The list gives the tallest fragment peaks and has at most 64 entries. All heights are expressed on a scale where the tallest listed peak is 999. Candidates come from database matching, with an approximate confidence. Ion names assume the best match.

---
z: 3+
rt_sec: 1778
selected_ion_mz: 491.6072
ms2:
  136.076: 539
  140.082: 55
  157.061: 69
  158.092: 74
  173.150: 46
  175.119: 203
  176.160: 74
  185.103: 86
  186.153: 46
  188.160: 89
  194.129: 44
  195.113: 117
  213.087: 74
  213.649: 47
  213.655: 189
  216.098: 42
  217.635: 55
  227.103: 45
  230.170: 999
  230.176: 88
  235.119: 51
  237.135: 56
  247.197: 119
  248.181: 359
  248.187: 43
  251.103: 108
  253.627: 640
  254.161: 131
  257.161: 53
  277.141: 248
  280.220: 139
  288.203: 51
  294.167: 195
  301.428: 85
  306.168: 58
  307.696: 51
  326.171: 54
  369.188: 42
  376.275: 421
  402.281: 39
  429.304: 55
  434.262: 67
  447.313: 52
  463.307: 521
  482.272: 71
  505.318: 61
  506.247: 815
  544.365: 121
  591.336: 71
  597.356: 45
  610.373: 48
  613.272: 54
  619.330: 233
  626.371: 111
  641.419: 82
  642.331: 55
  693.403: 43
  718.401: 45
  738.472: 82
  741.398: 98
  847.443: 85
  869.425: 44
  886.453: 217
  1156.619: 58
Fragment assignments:
- whole tag, 230.17
- b4, 506.25
- b4(2+), 253.63
- Y immonium, 136.08
- y2, 463.31
- y1, 376.28
- b2-NH3, 277.14
- b5, 619.33
- b2, 294.17
- internal RP, 254.16
- y3, 626.37
- internal YS, 251.10
- y4, 741.40
- b7, 847.44
- internal PD, 213.09
- a5, 591.34
- internal RPDL, 482.27
- internal PDL, 326.17
- internal RPD, 369.19
Best hit: HRPDLIDYSK[TMT6plex] (99%)
Modifications: a TMT 6/10/11-plex tag on K10; Elemental formula: C63[13C]4H106N17[15N]O19; Precursor mass error: +0.8 ppm; Matched intensity: 60%; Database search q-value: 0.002

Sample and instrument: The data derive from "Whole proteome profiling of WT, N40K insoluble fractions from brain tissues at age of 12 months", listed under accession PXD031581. The sample was sourced from Mus musculus. Recorded for this sample: run type: fraction series; material: hippocampus; time: 12 months of age; extract: RIPA-insoluble fraction (8 M urea, 2% SDS); tmt mix: wild type and N40K transgenic; fraction: 29. Peptides were generated by digestion with trypsin. Spectra were acquired by HCD fragmentation; the instrument was Q Exactive HF.